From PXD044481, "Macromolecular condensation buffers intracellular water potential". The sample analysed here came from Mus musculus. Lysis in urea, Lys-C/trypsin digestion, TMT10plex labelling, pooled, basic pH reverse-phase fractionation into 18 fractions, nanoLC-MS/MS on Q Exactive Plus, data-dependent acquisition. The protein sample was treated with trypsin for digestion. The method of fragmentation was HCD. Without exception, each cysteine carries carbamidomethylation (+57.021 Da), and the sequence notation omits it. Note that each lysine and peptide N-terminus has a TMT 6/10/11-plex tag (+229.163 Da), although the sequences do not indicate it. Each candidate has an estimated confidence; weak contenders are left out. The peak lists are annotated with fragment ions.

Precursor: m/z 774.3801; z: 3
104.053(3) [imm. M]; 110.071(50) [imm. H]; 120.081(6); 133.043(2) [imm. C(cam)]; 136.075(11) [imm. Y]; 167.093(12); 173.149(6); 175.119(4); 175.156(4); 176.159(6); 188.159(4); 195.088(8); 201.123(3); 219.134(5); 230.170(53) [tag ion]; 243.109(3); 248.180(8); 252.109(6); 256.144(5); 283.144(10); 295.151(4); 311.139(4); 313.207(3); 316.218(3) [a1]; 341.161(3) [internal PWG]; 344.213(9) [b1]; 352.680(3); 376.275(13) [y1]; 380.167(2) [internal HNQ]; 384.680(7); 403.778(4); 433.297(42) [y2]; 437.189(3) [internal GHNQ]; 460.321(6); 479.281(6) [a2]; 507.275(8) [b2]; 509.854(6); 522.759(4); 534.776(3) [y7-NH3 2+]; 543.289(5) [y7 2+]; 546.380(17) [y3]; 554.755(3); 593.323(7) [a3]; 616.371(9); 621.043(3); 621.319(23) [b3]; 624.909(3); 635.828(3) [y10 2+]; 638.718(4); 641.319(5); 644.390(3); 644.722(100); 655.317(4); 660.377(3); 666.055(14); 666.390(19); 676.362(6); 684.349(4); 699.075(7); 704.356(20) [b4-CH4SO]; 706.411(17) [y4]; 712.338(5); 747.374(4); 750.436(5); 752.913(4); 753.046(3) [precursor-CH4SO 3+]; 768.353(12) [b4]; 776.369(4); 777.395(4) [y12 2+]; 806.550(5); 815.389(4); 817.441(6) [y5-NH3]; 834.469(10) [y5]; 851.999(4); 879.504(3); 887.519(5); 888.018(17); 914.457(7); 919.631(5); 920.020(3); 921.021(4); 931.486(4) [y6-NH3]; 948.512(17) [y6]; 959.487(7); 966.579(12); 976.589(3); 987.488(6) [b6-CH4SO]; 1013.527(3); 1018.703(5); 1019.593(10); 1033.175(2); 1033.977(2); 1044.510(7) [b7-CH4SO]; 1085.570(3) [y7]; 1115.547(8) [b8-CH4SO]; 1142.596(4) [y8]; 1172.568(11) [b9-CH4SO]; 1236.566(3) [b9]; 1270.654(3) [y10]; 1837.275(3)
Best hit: NYNM[+15.9949]PWGAGHNQCLGK
Reliability: 0.99
Elemental formula: C95[13C]8H155N27[15N]2O28S2
Monoisotopic mass: 2320.1247 Da
Source protein: Prostacyclin synthase (Ptgis, O35074)